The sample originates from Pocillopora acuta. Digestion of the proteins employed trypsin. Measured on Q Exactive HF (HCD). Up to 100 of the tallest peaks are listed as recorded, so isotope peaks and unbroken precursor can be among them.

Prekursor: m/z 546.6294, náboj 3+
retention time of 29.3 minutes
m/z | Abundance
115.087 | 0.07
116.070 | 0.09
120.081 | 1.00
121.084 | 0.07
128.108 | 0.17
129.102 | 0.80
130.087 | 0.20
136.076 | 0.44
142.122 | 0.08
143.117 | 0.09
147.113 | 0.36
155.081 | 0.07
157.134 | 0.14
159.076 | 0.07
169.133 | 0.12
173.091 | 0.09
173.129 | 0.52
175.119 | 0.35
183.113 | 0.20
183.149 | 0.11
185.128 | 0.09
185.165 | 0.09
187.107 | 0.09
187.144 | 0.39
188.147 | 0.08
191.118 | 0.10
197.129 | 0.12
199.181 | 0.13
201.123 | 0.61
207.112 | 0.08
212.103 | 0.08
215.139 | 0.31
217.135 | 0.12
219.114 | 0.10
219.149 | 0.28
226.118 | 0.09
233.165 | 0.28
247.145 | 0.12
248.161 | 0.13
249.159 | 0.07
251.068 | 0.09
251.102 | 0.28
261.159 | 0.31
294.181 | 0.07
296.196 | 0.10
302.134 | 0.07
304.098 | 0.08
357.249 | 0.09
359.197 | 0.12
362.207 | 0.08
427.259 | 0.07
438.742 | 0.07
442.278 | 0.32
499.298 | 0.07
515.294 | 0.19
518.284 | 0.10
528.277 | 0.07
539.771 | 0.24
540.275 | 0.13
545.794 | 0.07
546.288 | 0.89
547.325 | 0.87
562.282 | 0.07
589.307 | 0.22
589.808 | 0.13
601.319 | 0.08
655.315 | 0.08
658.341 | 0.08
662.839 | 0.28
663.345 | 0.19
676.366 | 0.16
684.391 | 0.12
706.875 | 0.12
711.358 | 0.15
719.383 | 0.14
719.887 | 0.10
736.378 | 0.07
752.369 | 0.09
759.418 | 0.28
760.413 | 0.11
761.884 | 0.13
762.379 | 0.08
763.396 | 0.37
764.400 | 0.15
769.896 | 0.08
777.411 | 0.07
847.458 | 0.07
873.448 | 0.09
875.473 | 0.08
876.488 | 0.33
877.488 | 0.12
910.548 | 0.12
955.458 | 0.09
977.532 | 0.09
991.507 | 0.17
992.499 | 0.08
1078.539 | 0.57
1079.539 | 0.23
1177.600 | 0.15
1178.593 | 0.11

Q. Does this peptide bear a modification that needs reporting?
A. Nope.

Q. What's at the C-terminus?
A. The residue is lysine (K).

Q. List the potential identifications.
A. VTLFVSDISGNKETK
Confidence in the match: 99%
Other candidates: none close

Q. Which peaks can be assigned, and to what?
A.
120.08	immonium F
129.10	y1-18
201.12	b2
1078.54	y10
173.13	a2
763.40	y7
147.11	y1
876.49	y8
662.84	y12^2
539.77	y10^2
1079.54	y10 iso1
589.31	y11^2
183.11	b2-18
130.09	y1-17
663.35	y12^2 iso1
991.51	y9
676.37	y6
764.40	y7 iso1
1177.60	y11
719.38	y13^2
540.28	y10^2 iso1
248.16	y2
589.81	y11^2 iso1
359.20	y3-18
877.49	y8 iso1
296.20	b3-18
719.89	y13^2 iso1
116.07	y2-17^2
769.90	y14^2
875.47	b8
658.34	y6-18
362.21	int TLF
121.08	immonium F iso1
438.74	y8^2
302.13	int VSD